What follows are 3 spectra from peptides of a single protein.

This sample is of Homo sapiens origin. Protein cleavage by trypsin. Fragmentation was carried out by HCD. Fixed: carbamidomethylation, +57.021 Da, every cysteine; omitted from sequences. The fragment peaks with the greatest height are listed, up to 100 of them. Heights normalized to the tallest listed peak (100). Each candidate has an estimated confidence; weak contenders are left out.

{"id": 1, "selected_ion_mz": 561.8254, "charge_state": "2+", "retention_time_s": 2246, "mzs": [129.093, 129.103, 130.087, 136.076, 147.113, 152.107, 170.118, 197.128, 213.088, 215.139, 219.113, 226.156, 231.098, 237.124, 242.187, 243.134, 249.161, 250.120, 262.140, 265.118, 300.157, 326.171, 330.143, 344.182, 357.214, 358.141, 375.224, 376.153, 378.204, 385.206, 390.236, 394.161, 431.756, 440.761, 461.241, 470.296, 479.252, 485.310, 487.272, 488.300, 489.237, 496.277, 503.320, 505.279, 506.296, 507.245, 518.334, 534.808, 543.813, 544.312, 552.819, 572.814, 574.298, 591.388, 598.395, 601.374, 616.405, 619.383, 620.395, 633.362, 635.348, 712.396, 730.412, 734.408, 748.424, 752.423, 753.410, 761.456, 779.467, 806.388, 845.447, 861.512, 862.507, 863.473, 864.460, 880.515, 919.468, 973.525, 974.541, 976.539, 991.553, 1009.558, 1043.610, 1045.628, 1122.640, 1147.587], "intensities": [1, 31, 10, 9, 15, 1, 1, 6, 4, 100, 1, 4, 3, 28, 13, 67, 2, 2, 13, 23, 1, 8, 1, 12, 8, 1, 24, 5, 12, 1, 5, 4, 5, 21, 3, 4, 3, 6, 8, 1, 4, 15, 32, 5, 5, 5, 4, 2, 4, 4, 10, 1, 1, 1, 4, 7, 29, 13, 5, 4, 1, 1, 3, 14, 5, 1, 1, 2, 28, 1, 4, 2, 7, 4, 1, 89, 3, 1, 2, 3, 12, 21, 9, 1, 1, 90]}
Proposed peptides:
1. LETYIKLDK, 99%
Peak annotations: 147.11 y1; 262.14 y2; 375.22 y3; 503.32 y4; 616.41 y5; 779.47 y6; 390.24 y6(2+); 880.52 y7; 440.76 y7(2+); 1009.56 y8; 505.28 y8(2+); 243.13 b2; 344.18 b3; 507.25 b4; 748.42 b6; 861.51 b7; 976.54 b8; 129.10 y1-H2O; 130.09 y1-NH3; 357.21 y3-H2O; 485.31 y4-H2O; 598.40 y5-H2O; 761.46 y6-H2O; 862.51 y7-H2O; 431.76 y7-H2O(2+); 991.55 y8-H2O; 496.28 y8-H2O(2+); 326.17 b3-H2O; 489.24 b4-H2O; 730.41 b6-H2O; 215.14 a2; 479.25 a4; 552.82 p-H2O(2+); 1122.64 p; 213.09 int ET-H2O; 231.10 int ET; 237.12 int TY-CO; 242.19 int IK; 265.12 int TY; 376.15 int ETY-H2O; 378.20 int TYI; 394.16 int ETY; 470.30 int IKLD; 506.30 int TYIK; 518.33 int YIKL; 136.08 Imm-Y

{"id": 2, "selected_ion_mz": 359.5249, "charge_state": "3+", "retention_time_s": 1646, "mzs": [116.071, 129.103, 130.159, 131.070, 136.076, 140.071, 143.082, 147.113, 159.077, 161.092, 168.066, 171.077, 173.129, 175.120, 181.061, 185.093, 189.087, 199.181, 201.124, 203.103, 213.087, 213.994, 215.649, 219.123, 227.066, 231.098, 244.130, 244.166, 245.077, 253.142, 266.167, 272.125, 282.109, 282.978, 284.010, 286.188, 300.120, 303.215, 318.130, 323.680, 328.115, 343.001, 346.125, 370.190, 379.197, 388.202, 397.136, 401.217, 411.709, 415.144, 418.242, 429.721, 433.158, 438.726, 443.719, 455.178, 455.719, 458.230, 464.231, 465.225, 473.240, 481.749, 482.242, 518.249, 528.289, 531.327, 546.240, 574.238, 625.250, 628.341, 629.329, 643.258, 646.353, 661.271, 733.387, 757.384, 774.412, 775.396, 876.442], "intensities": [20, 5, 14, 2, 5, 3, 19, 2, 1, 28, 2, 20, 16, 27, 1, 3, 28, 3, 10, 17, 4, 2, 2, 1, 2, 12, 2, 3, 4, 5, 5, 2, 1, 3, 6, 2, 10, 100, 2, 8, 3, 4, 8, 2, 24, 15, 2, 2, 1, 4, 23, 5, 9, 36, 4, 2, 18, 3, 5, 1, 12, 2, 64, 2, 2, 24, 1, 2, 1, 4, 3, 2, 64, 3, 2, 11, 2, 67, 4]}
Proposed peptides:
1. ISTEDIN[+0.9840]KR, 99%
Peak annotations: 175.12 y1; 303.22 y2; 418.24 y3; 531.33 y4; 266.17 y4(2+); 646.35 y5; 323.68 y5(2+); 775.40 y6; 388.20 y6(2+); 876.44 y7; 438.73 y7(2+); 482.24 y8(2+); 201.12 b2; 546.24 b5; 286.19 y2-NH3; 401.22 y3-NH3; 628.34 y5-H2O; 629.33 y5-NH3; 757.38 y6-H2O; 379.20 y6-H2O(2+); 429.72 y7-H2O(2+); 473.24 y8-H2O(2+); 173.13 a2; 518.25 a5; 161.09 int ST-CO; 171.08 int ST-H2O; 189.09 int ST; 203.10 int TE-CO; 213.09 int TE-H2O; 227.07 int ED-H2O; 231.10 int TE; 244.13 int N[+0.9840]K; 245.08 int ED; 300.12 int STE-H2O; 318.13 int STE; 328.12 int TED-H2O; 346.13 int TED; 433.16 int STED

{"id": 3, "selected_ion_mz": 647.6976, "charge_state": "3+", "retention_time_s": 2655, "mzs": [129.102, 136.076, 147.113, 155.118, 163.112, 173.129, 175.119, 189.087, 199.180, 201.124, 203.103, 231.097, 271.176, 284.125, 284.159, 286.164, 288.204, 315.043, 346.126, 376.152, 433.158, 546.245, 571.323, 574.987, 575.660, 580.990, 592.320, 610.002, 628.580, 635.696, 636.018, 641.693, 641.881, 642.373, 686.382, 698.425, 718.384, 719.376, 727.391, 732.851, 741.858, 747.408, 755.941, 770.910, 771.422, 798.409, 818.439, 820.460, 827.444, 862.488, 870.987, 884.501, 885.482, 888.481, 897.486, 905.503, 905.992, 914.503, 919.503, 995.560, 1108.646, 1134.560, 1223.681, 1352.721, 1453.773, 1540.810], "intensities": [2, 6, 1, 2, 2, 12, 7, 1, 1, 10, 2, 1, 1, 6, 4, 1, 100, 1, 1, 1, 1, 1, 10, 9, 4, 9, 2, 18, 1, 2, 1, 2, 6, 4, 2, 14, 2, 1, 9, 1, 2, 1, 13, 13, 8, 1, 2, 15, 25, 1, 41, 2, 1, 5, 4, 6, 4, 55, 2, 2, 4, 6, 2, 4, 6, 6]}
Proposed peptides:
1. ISTEDINKRLSLPADIR, 99%
Peak annotations: 175.12 y1; 288.20 y2; 571.32 y5; 286.16 y5(2+); 641.88 y11(2+); 698.43 y12(2+); 755.94 y13(2+); 820.46 y14(2+); 870.99 y15(2+); 580.99 y15(3+); 914.50 y16(2+); 610.00 y16(3+); 201.12 b2; 546.25 b5; 827.44 b15(2+); 271.18 y2-NH3; 905.50 y16-H2O(2+); 905.99 y16-NH3(2+); 284.16 b3-H2O; 818.44 b15-H2O(2+); 173.13 a2; 641.69 p-H2O(3+); 189.09 int ST; 203.10 int TE-CO; 231.10 int TE; 284.13 int PAD; 346.13 int TED; 433.16 int STED

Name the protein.
Cyclin-dependent kinase 16 (CDK16, Q00536).

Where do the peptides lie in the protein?
ISTEDINKR (109-117), ISTEDINKRLSLPADIR (109-125), LETYIKLDK (162-170).

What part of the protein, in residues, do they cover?
Coverage = 26/496 residues = 5%.